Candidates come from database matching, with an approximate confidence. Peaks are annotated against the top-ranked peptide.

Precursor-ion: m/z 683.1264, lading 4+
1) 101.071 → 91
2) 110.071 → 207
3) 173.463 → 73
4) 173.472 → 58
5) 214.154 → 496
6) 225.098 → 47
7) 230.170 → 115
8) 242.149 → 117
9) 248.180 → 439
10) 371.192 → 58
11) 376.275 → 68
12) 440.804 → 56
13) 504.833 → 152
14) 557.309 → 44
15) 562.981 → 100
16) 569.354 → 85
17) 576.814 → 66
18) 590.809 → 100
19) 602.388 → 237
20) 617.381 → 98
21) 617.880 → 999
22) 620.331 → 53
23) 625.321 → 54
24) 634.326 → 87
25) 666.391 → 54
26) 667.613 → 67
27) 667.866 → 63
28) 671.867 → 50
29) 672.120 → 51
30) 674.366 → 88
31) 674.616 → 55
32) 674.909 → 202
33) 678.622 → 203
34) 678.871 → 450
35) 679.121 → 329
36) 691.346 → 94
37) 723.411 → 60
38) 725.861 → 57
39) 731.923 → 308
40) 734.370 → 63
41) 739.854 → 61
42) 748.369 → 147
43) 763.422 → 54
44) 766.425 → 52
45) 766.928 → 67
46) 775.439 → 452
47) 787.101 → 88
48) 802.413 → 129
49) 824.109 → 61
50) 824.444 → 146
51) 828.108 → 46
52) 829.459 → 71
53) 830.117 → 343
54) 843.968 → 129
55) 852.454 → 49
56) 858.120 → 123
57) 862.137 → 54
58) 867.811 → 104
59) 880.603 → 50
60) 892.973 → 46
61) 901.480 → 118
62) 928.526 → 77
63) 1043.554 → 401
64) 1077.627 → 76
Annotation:
- Q immonium, 101.071
- H immonium, 110.071
- HS internal, 225.098
- intact tag, 230.170
- LE[Carbamidomethyl]A internal, 371.192
- y1, 376.275
- y3 2+, 440.804
- y4 2+, 504.833
- y10 3+, 562.981
- y5 2+, 569.354
- b9 2+, 590.809
- y6 2+, 617.880
- b10-H2O 2+, 625.321
- b10 2+, 634.326
- y7-NH3 2+, 666.391
- prec-H2O 4+, 678.622
- prec-NH3 4+, 678.871
- prec-NH3 4+ M+1, 679.121
- b11 2+, 691.346
- y8-NH3 2+, 723.411
- y8 2+, 731.923
- b12-NH3 2+, 739.854
- b12 2+, 748.369
- y9-NH3 2+, 766.928
- y9 2+, 775.439
- b6, 829.459
- y10 2+, 843.968
- y3, 880.603
- y11-NH3 2+, 892.973
- y11 2+, 901.480
- b7, 928.526
- b8, 1043.554
Assignment: [TMT6plex]-ALE[Carbamidomethyl]ASAVDHSNNPEQFK[TMT6plex]K[TMT6plex]
Chance of being right: 0.70
Runners-up: another sequence or form, probability 0.30

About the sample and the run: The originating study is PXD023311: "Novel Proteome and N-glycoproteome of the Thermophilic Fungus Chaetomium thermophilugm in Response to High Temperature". The sample under study is from Thermochaetoides thermophila. Sample details: strain: CGMCC 3.17990; material: mycelium; medium: CCM medium; time: 3 days growth; temperature: 30, 50 and 55 °C mixed in one TMT set; fraction: 17. Digested with trypsin. Tandem mass spectra were obtained on Q Exactive Plus by means of HCD fragmentation.